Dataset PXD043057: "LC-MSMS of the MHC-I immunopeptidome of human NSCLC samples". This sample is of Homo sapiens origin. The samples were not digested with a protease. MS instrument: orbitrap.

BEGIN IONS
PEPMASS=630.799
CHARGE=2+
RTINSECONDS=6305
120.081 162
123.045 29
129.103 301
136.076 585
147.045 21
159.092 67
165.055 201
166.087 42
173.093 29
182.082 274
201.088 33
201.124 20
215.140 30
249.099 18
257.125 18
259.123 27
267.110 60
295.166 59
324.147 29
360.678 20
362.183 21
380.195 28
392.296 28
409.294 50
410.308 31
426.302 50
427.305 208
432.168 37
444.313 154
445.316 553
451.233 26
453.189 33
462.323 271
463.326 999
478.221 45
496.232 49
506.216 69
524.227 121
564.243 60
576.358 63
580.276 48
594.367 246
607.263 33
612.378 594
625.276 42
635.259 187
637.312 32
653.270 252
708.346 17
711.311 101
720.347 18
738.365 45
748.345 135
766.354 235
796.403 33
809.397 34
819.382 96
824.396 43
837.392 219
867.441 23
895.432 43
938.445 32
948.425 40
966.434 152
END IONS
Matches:
  EAWHELAELY | 99%
Mods: none; Monoisotopic mass: 1259.5823 Da; Residues the ladder does not order: E1-A2, W3-H4
Interpreted peaks: imm. Y = 136.076, imm. W = 159.092, a2 = 173.093, y1 = 182.082, b2 = 201.088, y2 = 295.166, internal HEL-18 = 362.183, internal HEL = 380.195, internal HELA = 451.233, internal WHE = 453.189, a4 = 496.232, b4-18 = 506.216, b4 = 524.227, a5 = 625.276, b5-18 = 635.259, b5 = 653.270, a6 = 738.365, b6-18 = 748.345, b6 = 766.354, a7 = 809.397, b7-18 = 819.382, b7 = 837.392, a8 = 938.445, b8-18 = 948.425, b8 = 966.434